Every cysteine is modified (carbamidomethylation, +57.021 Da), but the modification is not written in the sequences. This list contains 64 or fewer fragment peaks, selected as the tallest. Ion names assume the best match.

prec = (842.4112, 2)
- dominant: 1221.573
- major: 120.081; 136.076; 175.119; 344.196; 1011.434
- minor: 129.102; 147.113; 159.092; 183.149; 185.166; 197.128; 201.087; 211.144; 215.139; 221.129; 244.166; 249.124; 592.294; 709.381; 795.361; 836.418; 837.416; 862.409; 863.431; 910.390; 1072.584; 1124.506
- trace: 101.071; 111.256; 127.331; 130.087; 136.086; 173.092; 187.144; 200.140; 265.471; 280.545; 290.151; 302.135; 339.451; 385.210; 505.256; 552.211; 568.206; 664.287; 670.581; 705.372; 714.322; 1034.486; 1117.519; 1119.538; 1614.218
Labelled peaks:
175.12: y1
795.36: y7
910.39: y8
1011.43: y9
1221.57: y11
215.14: b2
197.13: b2-H2O
344.20: b3-H2O
187.14: a2
183.15: internal-PL-CO
211.14: internal-PL
221.13: internal-TF-CO
249.12: internal-TF
120.08: immonium F
Putative peptide: LTFTPLTDGEEFSAR, 99%
Modified residues: none | Calculated monoisotopic mass: 1682.8152 Da | Bond coverage: 6 of 14 | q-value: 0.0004 | Protein: RNA-binding protein, putative (Tb07.29K4.370, Q57VT4) | Protein positions: 4-18 | Measured neutral mass: 1682.808 Da

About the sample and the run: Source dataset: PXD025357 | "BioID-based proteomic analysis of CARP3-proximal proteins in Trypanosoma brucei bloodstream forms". Sample source (organism): Trypanosoma brucei. Experimental condition: material: cells; time: bloodstream form. Peptides were produced with trypsin as the protease. The instrument was Q Exactive. These are deconvoluted peaks, so an ion of higher charge, the precursor included, can appear at its 1+ m/z.